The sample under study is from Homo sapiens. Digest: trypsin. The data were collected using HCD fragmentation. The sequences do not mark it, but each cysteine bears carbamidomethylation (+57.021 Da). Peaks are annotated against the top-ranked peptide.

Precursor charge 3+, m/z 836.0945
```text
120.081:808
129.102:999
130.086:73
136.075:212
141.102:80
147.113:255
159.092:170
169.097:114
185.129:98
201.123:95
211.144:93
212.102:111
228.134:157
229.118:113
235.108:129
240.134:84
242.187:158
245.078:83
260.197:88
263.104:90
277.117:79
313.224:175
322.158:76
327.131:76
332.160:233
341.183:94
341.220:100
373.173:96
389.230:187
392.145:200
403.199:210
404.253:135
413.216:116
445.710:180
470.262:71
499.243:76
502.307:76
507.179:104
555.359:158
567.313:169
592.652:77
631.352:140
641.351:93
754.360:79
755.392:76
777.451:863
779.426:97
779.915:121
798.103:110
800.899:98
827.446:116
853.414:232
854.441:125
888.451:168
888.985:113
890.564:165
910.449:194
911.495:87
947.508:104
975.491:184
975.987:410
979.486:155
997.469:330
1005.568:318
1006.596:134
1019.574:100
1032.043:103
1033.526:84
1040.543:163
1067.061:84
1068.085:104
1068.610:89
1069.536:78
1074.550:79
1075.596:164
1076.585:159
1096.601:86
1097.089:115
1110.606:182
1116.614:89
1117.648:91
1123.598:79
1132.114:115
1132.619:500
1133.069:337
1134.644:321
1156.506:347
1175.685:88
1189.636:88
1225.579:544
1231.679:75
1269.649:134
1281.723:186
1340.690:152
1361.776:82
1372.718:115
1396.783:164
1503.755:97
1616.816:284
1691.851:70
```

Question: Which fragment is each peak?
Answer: imm(F) at 120.08, y1-18 at 129.10, y1-17 at 130.09, imm(Y) at 136.08, y1 at 147.11, int(GSLD) at 373.17, y6^2+ at 389.23, int(DFE) at 392.15, y3 at 404.25, b10^2+ at 499.24, int(PLYK) at 502.31, y4 at 567.31, y10^2+ at 641.35, b7 at 754.36, y12^2+ at 755.39, y6 at 777.45, b8 at 853.41, b9 at 910.45, b10 at 997.47, y8 at 1005.57, y18^2+ at 1069.54, y9-18 at 1116.61, b12 at 1225.58

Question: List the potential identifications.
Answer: [Gln->pyro-Glu]-QSGLNRDVGSLDFEDLPLYKEK (high)

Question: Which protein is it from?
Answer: Lysophospholipase D GDPD3 (GDPD3, Q7L5L3), residues 93 to 114.

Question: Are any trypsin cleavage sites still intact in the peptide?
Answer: 2, after R6 and K20.

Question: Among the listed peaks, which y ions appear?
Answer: y1, y3, y4, y6, y8, y10, y12 and y18.